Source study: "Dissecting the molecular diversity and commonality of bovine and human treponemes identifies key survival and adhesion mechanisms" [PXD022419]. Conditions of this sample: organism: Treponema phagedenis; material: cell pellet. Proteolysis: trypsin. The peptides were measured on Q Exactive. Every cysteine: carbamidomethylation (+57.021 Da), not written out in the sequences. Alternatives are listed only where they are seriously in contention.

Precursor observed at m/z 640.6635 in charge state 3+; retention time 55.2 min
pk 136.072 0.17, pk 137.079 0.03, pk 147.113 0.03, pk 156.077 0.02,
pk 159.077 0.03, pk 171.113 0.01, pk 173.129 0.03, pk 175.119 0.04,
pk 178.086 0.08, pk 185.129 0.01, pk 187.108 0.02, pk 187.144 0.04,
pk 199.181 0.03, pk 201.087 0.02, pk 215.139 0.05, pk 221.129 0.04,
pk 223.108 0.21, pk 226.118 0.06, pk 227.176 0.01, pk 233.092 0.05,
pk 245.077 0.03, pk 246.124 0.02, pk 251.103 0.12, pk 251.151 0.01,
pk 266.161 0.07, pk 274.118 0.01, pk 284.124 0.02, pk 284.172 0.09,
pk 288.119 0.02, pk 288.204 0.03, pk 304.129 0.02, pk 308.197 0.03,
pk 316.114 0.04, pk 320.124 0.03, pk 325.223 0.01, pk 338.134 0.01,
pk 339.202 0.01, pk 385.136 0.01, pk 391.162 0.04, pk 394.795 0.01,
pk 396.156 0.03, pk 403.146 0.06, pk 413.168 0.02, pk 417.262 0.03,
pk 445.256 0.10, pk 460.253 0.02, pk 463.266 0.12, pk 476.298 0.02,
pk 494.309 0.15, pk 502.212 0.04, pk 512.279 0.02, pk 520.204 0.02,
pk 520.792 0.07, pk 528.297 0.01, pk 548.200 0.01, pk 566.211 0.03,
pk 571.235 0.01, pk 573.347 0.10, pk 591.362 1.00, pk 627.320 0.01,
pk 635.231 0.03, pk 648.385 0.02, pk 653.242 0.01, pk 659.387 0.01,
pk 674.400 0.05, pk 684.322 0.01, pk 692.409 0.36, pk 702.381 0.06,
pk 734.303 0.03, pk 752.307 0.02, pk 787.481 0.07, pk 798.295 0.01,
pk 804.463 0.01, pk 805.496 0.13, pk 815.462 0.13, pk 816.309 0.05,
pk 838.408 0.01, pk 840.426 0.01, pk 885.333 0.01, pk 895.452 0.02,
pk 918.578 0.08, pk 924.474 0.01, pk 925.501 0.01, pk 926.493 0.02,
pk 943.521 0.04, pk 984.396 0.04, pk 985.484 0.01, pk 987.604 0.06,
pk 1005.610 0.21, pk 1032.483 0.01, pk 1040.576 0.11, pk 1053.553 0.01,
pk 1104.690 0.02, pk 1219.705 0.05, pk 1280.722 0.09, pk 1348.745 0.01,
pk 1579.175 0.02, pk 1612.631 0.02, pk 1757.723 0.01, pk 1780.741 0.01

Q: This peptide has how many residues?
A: 17 residues long.

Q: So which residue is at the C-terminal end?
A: That is lysine (K).

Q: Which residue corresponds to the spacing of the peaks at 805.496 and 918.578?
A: The spacing of 113.082 matches leucine or isoleucine (L/I), whose residue mass is 113.084.

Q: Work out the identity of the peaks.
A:
y1	147.113
y2	284.172
y4	494.309
y5	591.362
y6	692.409
y7	805.496
y8	918.578
y9	1005.610
y11	1219.705
y12	1348.745
b2	251.103
b7	816.309
y2-H2O	266.161
y4-H2O	476.298
y6-H2O	674.400
y7-H2O	787.481
y9-H2O	987.604
b2-H2O	233.092
b3-H2O	396.156
b7-H2O	798.295
b9-H2O	984.396
a2	223.108
SA internal	159.077
VS internal	187.108
LT-CO internal	187.144
LL-CO internal	199.181
AE internal	201.087
LT internal	215.139
LL internal	227.176
ED internal	245.077
LH internal	251.151
SAE internal	288.119
PPL internal	308.197
AED internal	316.114
SYS-H2O internal	320.124
SYS internal	338.134
SAED internal	403.146
PPLH internal	445.256

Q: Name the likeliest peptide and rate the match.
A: YSYSAEDVSLLTPPLHK
Confidence: very high, 99%

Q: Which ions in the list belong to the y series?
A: y1, y2, y4, y5, y6, y7, y8, y9, y11 and y12.

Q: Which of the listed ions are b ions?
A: b2 and b7.

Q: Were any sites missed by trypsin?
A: None.